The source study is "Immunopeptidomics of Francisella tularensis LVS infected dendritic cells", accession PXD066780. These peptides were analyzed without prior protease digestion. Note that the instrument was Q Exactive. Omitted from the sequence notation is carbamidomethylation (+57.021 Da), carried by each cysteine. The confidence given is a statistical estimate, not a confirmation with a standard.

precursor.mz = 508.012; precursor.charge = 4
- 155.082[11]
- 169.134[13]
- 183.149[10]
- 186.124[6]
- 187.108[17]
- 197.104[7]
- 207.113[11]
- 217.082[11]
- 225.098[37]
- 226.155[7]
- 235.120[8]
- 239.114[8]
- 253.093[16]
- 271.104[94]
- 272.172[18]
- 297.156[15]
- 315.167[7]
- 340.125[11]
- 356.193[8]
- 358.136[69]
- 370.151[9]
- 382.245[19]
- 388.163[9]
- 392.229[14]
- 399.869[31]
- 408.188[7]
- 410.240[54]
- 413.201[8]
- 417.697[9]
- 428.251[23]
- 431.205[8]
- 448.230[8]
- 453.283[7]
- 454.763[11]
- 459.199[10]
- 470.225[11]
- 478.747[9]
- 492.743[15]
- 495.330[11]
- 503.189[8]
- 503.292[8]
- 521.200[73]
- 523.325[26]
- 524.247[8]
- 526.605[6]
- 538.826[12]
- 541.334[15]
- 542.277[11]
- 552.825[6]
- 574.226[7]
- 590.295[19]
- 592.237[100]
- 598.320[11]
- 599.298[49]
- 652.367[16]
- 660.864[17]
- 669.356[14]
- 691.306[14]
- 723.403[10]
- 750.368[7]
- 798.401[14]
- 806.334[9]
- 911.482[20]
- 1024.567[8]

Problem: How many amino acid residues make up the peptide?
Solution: It has 19 residues.

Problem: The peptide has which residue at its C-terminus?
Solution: Aspartate, D.

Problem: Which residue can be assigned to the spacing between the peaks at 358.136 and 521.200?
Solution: The match is tyrosine (Y): gap 163.064, residue mass 163.063.

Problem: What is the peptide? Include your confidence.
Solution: {"EGKLLEAKGPVTDVAYSHD": "very high, 99%"}

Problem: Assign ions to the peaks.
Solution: 155.08 [internal GP] | 186.12 [internal GK] | 197.10 [internal SH-CO] | 217.08 [internal TD] | 225.10 [internal SH] | 253.09 [y2-H2O+] | 271.10 [y2+] | 297.16 [b3-H2O+] | 315.17 [b3+] | 340.13 [y3-H2O+] | 358.14 [y3+] | 370.15 [internal YSH-H2O] | 382.25 [internal KGPV] | 388.16 [internal YSH] | 410.24 [b4-H2O+] | 413.20 [internal PVTD] | 428.25 [b4+] | 454.76 [b9-H2O++] | 459.20 [internal AYSH] | 503.19 [y4-H2O+] | 503.29 [b10-H2O++] | 521.20 [y4+] | 523.33 [b5-H2O+] | 541.33 [b5+] | 552.83 [b11-H2O++] | 574.23 [y5-H2O+] | 592.24 [y5+] | 652.37 [b6-H2O+] | 660.86 [b13-H2O++] | 691.31 [y6+] | 723.40 [b7-H2O+] | 806.33 [y7+]

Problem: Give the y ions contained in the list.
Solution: y2, y3, y4, y5, y6 and y7.

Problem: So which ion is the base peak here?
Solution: That peak, m/z 592.237, is y5+: the last 5 residues (AYSHD), charge 1+.